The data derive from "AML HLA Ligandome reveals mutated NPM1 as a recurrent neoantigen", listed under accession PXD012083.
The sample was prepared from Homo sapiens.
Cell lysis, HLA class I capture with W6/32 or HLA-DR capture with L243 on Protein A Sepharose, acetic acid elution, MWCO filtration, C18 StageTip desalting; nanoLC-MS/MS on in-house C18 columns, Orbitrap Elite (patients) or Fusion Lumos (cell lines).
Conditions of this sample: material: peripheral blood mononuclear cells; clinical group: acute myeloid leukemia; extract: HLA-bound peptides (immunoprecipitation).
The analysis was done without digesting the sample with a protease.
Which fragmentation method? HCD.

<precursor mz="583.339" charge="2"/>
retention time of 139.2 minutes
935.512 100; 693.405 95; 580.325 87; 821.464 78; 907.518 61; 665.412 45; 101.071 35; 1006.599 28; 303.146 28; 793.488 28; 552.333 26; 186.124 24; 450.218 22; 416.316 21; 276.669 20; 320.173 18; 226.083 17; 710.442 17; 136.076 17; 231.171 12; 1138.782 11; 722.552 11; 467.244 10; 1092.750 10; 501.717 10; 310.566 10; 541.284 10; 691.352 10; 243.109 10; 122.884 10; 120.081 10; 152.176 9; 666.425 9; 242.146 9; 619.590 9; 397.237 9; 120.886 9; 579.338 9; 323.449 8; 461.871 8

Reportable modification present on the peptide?
No reportable modification.

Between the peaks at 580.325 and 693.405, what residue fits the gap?
The observed gap, 113.080, agrees with the residue mass of leucine or isoleucine (L/I), 113.084.

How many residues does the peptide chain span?
9 residues long.

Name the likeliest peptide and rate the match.
YRFLIQNVL
Posterior probability: 99%
Also possible: none in contention

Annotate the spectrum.
y2 = 231.171 | b2 = 320.173 | b3 = 467.244 | b4 = 580.325 | b5 = 693.405 | b6 = 821.464 | b7 = 935.512 | b2-NH3 = 303.146 | b3-NH3 = 450.218 | a4 = 552.333 | a5 = 665.412 | a7 = 907.518 | int(QN) = 243.109 | immonium Q = 101.071 | immonium F = 120.081 | immonium Y = 136.076

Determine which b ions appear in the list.
b2, b3, b4, b5, b6 and b7.

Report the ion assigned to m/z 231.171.
m/z 231.171 is identified as y2, representing the last 2 residues (VL), charge 1+.

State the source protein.
Isoleucine--tRNA ligase, cytoplasmic (IARS1, P41252), residues 660 to 668.